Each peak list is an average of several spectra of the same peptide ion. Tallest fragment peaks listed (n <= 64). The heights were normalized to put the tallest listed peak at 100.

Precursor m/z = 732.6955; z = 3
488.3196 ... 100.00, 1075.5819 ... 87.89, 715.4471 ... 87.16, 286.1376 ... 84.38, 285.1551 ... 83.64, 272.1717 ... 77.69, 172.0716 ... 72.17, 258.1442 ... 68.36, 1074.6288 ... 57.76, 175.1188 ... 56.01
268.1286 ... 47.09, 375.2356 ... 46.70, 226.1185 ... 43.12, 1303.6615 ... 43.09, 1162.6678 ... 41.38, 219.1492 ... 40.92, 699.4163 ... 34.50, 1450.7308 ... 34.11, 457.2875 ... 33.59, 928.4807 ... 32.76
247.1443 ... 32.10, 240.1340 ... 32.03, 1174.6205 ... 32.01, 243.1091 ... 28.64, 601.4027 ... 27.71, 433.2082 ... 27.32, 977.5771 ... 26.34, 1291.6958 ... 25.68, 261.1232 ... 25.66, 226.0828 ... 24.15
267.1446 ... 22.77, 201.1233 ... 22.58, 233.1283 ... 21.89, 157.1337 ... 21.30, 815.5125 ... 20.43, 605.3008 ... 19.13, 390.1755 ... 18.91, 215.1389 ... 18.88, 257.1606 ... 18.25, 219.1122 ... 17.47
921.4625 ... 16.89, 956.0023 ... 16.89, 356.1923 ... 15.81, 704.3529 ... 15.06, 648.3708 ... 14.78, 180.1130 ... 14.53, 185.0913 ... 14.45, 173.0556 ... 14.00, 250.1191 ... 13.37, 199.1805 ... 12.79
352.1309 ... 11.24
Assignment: NGLAFN[+0.9840]QFEVFNDELGKPR
Confidence: probable
Alternative assignments: N[+0.9840]GLAFNQFEVFNDELGKPR, unlikely
Too few site-determining ions to place the modification firmly.
Mods: deamidation on N6 | Residues the ladder does not order: N1-G2, F5-Q7, V10-F11, N12-D13, E14-L15, G16-K17
Peaks accounted for under the best match: 175.1188 y1, 272.1717 y2, 457.2875 y4, 699.4163 y6, 928.4807 y8, 1174.6205 y10, 1303.6615 y11, 1450.7308 y12, 172.0716 b2, 285.1551 b3, 356.1923 b4, 267.1446 b3-H2O, 268.1286 b3-NH3, 257.1606 a3

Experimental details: Organism(s): Escherichia coli. Fragment ions were generated by HCD.